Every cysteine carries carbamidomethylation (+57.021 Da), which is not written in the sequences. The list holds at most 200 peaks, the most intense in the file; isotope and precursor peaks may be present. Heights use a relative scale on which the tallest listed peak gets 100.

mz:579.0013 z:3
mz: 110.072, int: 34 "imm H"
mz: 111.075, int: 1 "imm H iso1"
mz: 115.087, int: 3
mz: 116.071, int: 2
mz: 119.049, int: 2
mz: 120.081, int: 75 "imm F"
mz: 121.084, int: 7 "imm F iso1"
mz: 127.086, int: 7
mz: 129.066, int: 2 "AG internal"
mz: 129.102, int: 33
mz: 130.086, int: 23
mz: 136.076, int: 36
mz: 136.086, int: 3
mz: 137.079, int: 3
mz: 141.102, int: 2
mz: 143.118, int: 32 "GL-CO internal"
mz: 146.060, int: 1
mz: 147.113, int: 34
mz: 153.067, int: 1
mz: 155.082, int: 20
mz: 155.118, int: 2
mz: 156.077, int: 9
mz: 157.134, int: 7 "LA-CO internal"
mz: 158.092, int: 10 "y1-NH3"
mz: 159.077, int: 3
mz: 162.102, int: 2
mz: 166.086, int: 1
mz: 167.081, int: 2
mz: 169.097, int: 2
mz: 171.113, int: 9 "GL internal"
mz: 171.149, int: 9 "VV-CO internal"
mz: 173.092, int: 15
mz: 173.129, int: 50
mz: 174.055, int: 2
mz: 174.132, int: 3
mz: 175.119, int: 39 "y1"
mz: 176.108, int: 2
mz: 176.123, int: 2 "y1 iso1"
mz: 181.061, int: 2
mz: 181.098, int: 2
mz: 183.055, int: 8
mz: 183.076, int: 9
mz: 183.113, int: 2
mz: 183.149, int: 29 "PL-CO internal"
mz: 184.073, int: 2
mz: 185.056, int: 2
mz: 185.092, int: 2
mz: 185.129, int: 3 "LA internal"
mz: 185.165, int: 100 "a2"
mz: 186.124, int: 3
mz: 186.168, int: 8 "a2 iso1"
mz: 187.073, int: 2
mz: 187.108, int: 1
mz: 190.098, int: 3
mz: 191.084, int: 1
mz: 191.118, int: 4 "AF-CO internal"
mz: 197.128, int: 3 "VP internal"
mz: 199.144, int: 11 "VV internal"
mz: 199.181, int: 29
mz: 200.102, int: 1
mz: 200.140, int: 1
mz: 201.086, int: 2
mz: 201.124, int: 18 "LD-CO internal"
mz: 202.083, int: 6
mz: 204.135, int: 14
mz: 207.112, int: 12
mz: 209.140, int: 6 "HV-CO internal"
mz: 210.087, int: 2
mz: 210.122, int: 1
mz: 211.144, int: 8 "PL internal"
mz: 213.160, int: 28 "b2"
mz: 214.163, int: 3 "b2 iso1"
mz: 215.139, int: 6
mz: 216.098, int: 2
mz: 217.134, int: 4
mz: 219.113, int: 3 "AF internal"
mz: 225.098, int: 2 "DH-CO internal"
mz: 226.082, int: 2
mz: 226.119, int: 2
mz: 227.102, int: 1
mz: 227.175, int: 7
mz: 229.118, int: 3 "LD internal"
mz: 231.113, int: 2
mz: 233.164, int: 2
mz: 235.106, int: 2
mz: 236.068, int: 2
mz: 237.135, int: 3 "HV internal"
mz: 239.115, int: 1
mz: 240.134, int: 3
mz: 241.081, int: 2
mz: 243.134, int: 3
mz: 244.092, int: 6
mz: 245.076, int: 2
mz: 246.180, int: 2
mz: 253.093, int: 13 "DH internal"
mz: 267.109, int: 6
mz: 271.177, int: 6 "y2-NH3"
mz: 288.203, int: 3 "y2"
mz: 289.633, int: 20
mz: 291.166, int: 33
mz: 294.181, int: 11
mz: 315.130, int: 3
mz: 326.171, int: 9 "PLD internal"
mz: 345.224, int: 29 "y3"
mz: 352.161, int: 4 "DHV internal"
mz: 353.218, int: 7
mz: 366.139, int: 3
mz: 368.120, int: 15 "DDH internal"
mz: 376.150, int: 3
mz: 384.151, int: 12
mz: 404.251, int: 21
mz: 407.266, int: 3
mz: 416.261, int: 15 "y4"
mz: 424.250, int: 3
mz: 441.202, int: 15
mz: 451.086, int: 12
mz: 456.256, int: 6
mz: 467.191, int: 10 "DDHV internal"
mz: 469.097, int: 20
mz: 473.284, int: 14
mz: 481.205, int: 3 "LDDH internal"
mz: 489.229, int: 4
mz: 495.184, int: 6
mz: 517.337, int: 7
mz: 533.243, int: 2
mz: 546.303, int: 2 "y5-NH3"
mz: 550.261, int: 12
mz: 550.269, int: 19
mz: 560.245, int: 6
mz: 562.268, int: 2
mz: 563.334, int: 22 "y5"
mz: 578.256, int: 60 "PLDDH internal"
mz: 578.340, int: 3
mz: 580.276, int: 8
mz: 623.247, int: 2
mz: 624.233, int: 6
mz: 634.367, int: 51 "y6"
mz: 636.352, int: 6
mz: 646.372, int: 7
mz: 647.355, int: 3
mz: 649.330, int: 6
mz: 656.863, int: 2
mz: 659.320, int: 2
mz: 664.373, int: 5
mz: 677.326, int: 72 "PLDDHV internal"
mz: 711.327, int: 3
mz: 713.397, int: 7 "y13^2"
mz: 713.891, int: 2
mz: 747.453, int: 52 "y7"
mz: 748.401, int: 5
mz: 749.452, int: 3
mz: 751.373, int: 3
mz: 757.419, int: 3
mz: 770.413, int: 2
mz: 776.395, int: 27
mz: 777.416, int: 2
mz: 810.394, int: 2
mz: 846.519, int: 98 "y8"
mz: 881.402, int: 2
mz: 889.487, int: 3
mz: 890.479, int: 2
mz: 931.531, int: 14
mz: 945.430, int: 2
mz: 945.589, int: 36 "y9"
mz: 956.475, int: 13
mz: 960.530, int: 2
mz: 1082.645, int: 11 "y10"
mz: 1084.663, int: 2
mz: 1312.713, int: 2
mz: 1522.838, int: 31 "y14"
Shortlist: {"IVPLDDHVVLAFAGLR": "high, 99%"}
Elemental formula: C81H131N21O21 | Calculated monoisotopic mass: 1733.9828 Da | Intensity explained: 55% | Bonds covered: 12 of 15 | Neutral mass: 1733.982 Da | Residues whose order the peaks leave open: I1-V2, L4-D6

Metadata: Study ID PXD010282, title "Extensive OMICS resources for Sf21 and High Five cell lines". Organisms in this study: Spodoptera frugiperda and Trichoplusia ni. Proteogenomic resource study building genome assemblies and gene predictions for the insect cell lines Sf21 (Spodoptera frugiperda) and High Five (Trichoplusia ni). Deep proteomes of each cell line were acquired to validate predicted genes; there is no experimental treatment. Experimental condition: strain: Sf21; material: cells; extract: tryptic peptides, high pH reversed-phase prefractionated; method: MaxQuant Andromeda peak list, HCD FTMS. The protease used was trypsin. The peak lists were processed by MaxQuant, which moves fragments of known charge to their 1+ m/z.